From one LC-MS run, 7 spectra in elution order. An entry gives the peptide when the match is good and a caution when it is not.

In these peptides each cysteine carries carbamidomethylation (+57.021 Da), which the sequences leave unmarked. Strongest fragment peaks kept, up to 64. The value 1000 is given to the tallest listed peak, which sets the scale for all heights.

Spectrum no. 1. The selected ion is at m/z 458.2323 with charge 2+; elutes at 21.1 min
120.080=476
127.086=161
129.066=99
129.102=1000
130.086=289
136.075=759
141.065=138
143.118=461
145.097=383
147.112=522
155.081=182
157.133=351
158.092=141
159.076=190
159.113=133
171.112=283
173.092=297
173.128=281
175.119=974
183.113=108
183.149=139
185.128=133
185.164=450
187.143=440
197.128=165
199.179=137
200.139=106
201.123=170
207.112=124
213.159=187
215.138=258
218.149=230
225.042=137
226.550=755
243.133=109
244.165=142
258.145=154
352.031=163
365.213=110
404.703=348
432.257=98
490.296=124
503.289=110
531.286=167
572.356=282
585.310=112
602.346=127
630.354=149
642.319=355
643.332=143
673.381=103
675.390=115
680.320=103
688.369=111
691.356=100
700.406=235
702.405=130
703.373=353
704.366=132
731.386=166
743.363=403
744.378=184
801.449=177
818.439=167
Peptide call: ATTGGYFAK (0.90)
PTMs: none | Formula: C42H62N10O13 | Calculated mass: 914.4498 Da | Mass error: +0.3 ppm | Matched intensity: 34%
Fragment annotation:
120.080,immonium F
129.102,y1-H2O+
130.086,y1-NH3+
136.075,immonium Y
145.097,a2+
147.112,y1+
155.081,b2-H2O+
173.092,b2+
200.139,y2-H2O+
201.123,y2-NH3+
218.149,y2+
365.213,y3+
585.310,y5+
642.319,y6+
743.363,y7+

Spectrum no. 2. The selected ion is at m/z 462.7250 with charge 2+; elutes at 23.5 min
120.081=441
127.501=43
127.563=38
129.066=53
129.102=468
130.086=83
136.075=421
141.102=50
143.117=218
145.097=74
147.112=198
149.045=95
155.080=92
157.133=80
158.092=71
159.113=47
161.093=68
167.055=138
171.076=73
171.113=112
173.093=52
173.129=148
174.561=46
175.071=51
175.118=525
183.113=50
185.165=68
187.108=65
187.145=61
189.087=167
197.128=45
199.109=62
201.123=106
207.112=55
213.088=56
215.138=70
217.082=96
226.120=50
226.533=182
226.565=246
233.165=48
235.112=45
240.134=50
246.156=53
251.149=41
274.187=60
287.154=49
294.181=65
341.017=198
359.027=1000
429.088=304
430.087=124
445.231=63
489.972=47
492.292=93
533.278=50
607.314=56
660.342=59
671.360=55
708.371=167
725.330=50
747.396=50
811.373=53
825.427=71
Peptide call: SETDAFVR (0.70)
Fragment annotation:
120.081,immonium F
158.092,y1-NH3+
175.118,y1+
189.087,a2+
217.082,b2+
274.187,y2+
492.292,y4+
607.314,y5+
708.371,y6+

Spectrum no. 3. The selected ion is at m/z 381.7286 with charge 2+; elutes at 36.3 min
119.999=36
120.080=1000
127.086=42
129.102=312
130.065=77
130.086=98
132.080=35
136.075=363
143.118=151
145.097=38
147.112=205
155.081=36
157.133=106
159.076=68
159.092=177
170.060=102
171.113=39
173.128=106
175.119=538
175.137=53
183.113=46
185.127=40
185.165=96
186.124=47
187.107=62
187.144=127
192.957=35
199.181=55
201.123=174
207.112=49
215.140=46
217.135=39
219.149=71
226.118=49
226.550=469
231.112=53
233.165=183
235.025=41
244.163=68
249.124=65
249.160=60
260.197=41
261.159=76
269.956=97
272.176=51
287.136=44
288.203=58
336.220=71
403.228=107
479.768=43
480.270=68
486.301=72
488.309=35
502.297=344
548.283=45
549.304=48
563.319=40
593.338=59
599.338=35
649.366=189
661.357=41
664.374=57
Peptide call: unassigned

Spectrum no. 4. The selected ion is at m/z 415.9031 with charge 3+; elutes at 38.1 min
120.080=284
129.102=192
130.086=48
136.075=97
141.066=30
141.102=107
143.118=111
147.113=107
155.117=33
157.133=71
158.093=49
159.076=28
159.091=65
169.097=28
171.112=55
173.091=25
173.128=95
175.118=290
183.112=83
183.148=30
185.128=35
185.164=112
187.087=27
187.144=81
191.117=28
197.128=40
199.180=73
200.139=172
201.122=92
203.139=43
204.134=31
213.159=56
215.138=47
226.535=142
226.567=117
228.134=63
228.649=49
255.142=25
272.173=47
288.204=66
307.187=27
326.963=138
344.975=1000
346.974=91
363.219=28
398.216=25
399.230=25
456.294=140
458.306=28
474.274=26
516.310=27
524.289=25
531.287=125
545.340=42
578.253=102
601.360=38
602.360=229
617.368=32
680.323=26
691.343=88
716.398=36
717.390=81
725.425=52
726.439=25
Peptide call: no peptide assigned

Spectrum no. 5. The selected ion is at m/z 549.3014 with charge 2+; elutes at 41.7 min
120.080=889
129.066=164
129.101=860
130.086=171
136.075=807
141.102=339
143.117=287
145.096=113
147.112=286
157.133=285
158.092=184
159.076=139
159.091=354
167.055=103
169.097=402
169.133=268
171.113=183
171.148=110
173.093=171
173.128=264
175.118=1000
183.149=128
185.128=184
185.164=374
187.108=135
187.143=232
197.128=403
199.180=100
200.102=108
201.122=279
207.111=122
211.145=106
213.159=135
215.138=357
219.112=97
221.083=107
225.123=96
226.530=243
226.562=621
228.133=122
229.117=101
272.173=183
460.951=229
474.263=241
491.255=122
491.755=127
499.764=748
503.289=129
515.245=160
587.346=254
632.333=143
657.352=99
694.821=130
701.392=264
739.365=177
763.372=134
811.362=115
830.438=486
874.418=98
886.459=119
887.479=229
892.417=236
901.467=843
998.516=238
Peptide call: VPAENLLGER (0.98)
PTMs: none | Formula: C47H80N14O16 | Calculated mass: 1096.5877 Da | Mass error: +0.5 ppm | Matched intensity: 31%
Fragment annotation:
158.092,y1-NH3+
169.133,a2+
175.118,y1+
197.128,b2+
474.263,y4+
491.255,y9-NH3++
491.755,y9-NH3++ iso1
499.764,y9++
587.346,y5+
701.392,y6+
830.438,y7+
901.467,y8+
998.516,y9+

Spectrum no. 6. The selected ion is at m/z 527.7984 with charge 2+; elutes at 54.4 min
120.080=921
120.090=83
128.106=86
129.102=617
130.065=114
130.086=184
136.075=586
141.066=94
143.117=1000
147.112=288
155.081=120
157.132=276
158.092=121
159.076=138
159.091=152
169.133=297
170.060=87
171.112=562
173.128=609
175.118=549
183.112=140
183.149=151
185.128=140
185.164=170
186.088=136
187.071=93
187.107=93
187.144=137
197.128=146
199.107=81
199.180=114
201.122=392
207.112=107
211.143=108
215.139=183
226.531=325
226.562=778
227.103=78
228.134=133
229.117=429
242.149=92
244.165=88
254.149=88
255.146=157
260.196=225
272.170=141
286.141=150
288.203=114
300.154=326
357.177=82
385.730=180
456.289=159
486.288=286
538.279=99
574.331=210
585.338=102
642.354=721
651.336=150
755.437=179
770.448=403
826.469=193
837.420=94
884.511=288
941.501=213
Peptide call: LDALGEALPR (0.99)
PTMs: none | Formula: C46H79N13O15 | Calculated mass: 1053.5819 Da | Mass error: +0.4 ppm | Matched intensity: 25%
Fragment annotation:
158.092,y1-NH3+
175.118,y1+
201.122,a2+
229.117,b2+
242.149,internal-ALG
255.146,y2-NH3+
272.170,y2+
300.154,b3+
357.177,internal-DALG
456.289,y4+
585.338,y5+
642.354,y6+
755.437,y7+
826.469,y8+
941.501,y9+

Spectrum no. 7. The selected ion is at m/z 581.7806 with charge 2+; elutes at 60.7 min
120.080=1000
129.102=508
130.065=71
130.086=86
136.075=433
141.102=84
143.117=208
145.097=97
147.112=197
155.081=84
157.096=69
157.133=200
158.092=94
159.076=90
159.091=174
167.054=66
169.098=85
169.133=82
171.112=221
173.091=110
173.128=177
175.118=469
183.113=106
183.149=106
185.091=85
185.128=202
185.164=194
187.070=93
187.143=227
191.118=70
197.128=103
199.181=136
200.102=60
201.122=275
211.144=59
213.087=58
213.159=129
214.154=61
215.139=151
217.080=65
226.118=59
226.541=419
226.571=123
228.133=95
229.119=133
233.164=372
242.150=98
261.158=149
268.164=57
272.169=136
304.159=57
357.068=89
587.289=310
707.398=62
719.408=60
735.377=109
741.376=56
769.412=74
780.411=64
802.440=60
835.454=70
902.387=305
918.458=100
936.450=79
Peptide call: FLAEDPWER (0.45)
Fragment annotation:
120.080,immonium F
158.092,y1-NH3+
159.091,immonium W
175.118,y1+
233.164,a2+
261.158,b2+
304.159,y2+
587.289,y4+
902.387,y7+

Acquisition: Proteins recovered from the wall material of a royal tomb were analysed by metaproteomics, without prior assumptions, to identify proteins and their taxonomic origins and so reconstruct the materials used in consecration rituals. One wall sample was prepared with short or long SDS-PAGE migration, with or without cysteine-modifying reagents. Sample conditions: material: tomb wall material. Protein digestion was performed with trypsin. These are HCD spectra acquired on Orbitrap Exploris 480.